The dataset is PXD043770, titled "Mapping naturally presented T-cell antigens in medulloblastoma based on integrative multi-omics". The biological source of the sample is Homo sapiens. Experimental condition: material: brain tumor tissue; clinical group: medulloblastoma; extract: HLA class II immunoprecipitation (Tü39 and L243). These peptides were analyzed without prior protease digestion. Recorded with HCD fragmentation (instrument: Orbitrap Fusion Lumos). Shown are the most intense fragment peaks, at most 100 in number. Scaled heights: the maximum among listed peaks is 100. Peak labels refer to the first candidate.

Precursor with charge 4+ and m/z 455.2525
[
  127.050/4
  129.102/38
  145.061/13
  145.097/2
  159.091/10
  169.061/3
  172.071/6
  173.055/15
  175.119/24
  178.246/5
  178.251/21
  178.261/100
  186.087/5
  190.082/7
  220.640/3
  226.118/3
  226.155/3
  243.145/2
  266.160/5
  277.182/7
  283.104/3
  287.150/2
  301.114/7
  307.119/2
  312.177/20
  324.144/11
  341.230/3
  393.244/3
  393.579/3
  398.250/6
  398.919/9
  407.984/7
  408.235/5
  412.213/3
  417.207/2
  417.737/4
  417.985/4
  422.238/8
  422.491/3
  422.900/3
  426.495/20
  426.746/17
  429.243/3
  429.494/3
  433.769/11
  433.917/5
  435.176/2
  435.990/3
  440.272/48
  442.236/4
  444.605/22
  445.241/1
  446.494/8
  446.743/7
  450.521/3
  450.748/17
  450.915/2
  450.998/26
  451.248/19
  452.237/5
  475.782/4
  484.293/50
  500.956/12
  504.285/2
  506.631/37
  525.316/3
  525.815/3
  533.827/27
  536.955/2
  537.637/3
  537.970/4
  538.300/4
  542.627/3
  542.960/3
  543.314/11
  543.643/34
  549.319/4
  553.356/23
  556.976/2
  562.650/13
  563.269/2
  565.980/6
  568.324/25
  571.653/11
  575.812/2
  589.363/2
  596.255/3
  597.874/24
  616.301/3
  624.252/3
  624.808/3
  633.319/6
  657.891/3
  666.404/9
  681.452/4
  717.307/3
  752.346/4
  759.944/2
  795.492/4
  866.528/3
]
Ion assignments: a2 (145.061), immonium W (159.091), b2 (173.055), y1 (175.119), int GQ (186.087), y3++ (220.640), int NK (243.145), int HK (266.160), y4++ (277.182), b3-H2O (283.104), b3 (301.114), y2 (312.177), int WH (324.144), y5++ (341.230), y6++ (398.250), y10+++ (398.919), b7-H2O++ (417.207), y14++++ (426.495), y14++++ isotope (426.746), y7++ (433.769), y3 (440.272), y11+++ (444.605), precursor-H2O++++ (450.748), precursor-NH3++++ (450.998), precursor-NH3++++ isotope (451.248), int WHK (452.237), y8-NH3++ (475.782), y8++ (484.293), y12+++ (506.631), y9-NH3++ (525.316), y9-NH3++ isotope (525.815), y9++ (533.827), y13+++ (549.319), y4 (553.356), y14+++ (568.324), y10-NH3++ (589.363), a5 (596.255), y10++ (597.874), b5 (624.252), b11-NH3++ (624.808), b11++ (633.319), y11-NH3++ (657.891), y11++ (666.404), y5 (681.452), b6 (752.346), y6 (795.492), y7 (866.528)
ID: DGQWHKVTANKIKHR 0.99
Mods: none
Molecular formula: C80H128N28O21
Precursor error: +0.0 ppm
Intensity explained: 59%
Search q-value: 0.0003
Source protein: Laminin subunit alpha-2 (LAMA2, P24043)
Residues: 3022-3036
Taxon: Homo sapiens
Observed mass: 1816.981 Da